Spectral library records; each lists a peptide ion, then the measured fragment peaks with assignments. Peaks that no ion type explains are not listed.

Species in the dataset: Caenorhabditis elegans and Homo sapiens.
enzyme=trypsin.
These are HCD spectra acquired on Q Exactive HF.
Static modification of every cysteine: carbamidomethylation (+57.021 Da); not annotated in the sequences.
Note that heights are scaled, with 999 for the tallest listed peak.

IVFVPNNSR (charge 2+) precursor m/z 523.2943
86.097	999	imm. L/I
120.081	406	imm. F
158.093	38	y1-NH3
169.134	33	internal VP-CO
175.119	173	y1
185.165	666	a2
197.129	42	internal VP
212.104	54	internal PN
213.160	522	b2
219.149	153	internal VF-CO
247.144	103	internal VF
294.147	230	y5²⁺
360.230	142	b3
490.236	40	y4
570.258	114	y5-NH3
587.290	653	y5
686.359	104	y6
833.428	466	y7
932.493	33	y8
Estimated confidence: 99%

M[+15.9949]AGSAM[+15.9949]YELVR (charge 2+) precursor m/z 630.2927
102.055	154	imm. E
136.076	127	imm. Y
155.081	249	b2-CH4SO
175.119	394	y1
191.085	999	a2
212.103	106	b3-CH4SO
219.079	557	b2
387.272	166	y3
516.316	157	y4
679.379	364	y5
762.414	198	y6-CH4SO
826.410	222	y6
897.453	118	y7
977.500	555	y9-CH4SO
984.480	96	y8
1041.498	254	y9
Estimated confidence: 99%

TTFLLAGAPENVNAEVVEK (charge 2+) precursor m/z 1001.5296
147.113	128	y1
185.093	188	b2-H2O
199.180	86	internal LL-CO
201.123	86	internal EV-CO
203.102	85	b2
227.102	75	internal PE
227.175	94	internal LL
229.118	76	internal EV
233.165	95	internal FL-CO
242.150	90	internal LAG
244.093	309	internal EN
249.123	134	internal TF
258.145	77	y2-H2O
261.160	226	internal FL
332.161	595	b3-H2O
341.145	116	internal PEN
344.196	87	internal TFL-H2O
350.171	418	b3
362.210	136	internal TFL
374.243	85	internal FLL
375.221	119	y3
414.197	78	internal VNAE
435.259	111	a4
440.215	211	internal PENV
445.243	128	b4-H2O
463.258	197	b4
474.291	113	y4
558.327	73	b5-H2O
603.335	95	y5
614.310	92	y11²⁺
625.294	113	internal PENVNA
674.380	133	y6
788.418	186	y7
1227.622	999	y11
1298.662	139	y12
1355.684	471	y13
1426.714	336	y14
1539.796	124	y15
Estimated confidence: 99%

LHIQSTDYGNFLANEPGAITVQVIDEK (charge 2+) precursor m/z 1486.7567
223.155	124	a2
226.119	95	internal PGA
228.134	121	internal VQ
242.150	68	internal IQ
251.150	999	b2
258.145	238	y2-H2O
276.155	306	y2
329.182	151	internal IQS
339.203	135	internal PGAI
364.234	659	b3
379.208	69	internal HIQ
391.182	339	y3
428.252	120	internal TVQV
440.248	85	internal PGAIT
492.293	290	b4
504.267	349	y4
539.320	87	internal PGAITV
579.326	113	b5
603.336	301	y5
662.363	68	b6-H2O
713.384	108	y6-H2O
714.368	210	y6-NH3
731.394	386	y6
795.401	339	b7
830.464	205	y7
930.471	83	a8
931.510	459	y8
958.464	241	b8
1015.485	105	b9
1044.597	155	y9
1129.528	229	b10
1172.655	66	y11
1248.597	92	a11
1269.706	800	y12
1276.596	360	b11
1372.658	64	b12-NH3
1380.735	62	y13-H2O
1389.679	340	b12
1398.749	119	y13
1460.717	253	b13
1512.792	165	y14
1574.757	193	b14
1583.830	210	y15
1686.780	121	b15-NH3
1696.917	111	y16
1703.804	506	b15
1843.997	70	y17
1928.920	106	b18
2015.040	118	y19
2041.989	85	b19
2178.125	76	y20
Estimated confidence: 99%

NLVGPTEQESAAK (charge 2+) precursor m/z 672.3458
101.071	56	imm. Q
102.056	100	imm. E
127.087	129	internal GP-CO
129.103	210	y1-H2O
130.086	148	y1-NH3
147.113	283	y1
155.082	141	internal GP
159.077	47	internal SA
185.165	216	internal LV-CO
200.140	999	a2
201.123	131	y2-NH3
213.160	91	internal LV
228.135	588	b2
231.097	59	internal TE
327.203	270	b3
376.220	89	y4
480.737	164	y9²⁺
509.250	59	y10²⁺
633.321	78	y6
762.362	79	y7
863.410	63	y8
960.464	165	y9
1017.486	467	y10
1116.555	166	y11
Estimated confidence: 99%